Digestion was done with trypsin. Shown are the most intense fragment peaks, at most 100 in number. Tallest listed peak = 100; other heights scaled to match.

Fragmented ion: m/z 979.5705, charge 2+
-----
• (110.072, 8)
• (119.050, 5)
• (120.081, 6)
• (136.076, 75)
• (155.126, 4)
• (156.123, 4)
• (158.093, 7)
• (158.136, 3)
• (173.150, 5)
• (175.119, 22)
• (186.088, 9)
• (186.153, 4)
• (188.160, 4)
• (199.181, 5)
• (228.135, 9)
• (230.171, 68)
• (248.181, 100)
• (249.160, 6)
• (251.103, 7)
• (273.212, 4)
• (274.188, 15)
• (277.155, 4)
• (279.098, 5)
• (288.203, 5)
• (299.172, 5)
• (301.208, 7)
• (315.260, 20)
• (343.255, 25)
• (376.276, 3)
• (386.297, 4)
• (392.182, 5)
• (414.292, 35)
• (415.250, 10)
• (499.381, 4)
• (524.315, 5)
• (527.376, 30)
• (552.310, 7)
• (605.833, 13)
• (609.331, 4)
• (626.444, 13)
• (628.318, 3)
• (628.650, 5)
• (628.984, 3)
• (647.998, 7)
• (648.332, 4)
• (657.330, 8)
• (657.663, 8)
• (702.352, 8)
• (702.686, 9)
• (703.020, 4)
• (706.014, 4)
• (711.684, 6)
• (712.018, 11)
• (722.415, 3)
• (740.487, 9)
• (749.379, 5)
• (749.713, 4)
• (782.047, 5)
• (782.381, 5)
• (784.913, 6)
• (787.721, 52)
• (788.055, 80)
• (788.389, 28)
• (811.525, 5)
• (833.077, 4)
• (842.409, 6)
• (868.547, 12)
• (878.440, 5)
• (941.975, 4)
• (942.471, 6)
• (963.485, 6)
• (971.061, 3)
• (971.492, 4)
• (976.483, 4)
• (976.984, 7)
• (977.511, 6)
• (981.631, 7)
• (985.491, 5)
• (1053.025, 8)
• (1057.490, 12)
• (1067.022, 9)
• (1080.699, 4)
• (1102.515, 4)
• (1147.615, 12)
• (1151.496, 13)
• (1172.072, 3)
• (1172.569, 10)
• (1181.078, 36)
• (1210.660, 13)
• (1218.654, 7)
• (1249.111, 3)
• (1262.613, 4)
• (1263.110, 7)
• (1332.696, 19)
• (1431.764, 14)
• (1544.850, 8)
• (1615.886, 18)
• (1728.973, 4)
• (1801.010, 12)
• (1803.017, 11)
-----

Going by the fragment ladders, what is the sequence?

For the precursor at m/z 979.5705 in charge state 2+, the neutral mass is 1957.126 Da.

y series, C-terminal residue first, counted from water plus a proton (19.018):
y1 175.119: +156.101 = R
y2 274.188: +99.069 = V
y ion 878.440: +604.252 = a stretch that the mass alone does not identify
y ion 977.511: +99.071 = V
y ion 1147.615: +170.104 = a mass that would fit A + V, or G + L/I
y ion 1218.654: +71.039 = A
y ion 1332.696: +114.042 = N
y ion 1431.764: +99.068 = V
y ion 1544.850: +113.086 = L/I
y ion 1615.886: +71.036 = A
The whole peptide (MH+) lies 342.25 above the last y ion, matching L/I with the terminal +229.16

b ions in order from the N-terminus, measured from a proton (1.007):
b1 343.255: +342.248 = L/I with the terminal +229.16
b2 414.292: +71.037 = A
b3 527.376: +113.084 = L/I
b4 626.444: +99.068 = V
b5 740.487: +114.043 = N
b6 811.525: +71.038 = A
b7 868.547: +57.022 = G
b8 981.631: +113.084 = L/I
b9 1080.699: +99.068 = V

These singly charged ions give only part of the sequence: [TMT6plex]-LALVNAGLV(604.252 Da)VR. Each L may be isoleucine.

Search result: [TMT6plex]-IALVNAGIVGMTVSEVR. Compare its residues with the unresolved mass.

604.252: GMTVSE, 604.253 by calculation
Calculated mass 1957.123 Da; observed 1957.126 Da.

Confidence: confident
Annotated peaks: {"y(1)-NH3+": 158.093, "y(1)+": 175.119, "tag ion": 230.171, "y(2)+": 274.188, "a(1)+": 315.260, "b(1)+": 343.255, "a(2)+": 386.297, "b(2)+": 414.292, "a(3)+": 499.381, "b(3)+": 527.376, "b(4)+": 626.444, "b(5)+": 740.487, "b(6)+": 811.525, "b(7)+": 868.547, "y(8)+": 878.440, "precursor-NH3++": 971.061, "y(9)+": 977.511, "b(8)+": 981.631, "b(9)+": 1080.699, "y(11)+": 1147.615, "y(12)+": 1218.654, "y(13)+": 1332.696, "y(14)+": 1431.764, "y(15)+": 1544.850, "y(16)+": 1615.886}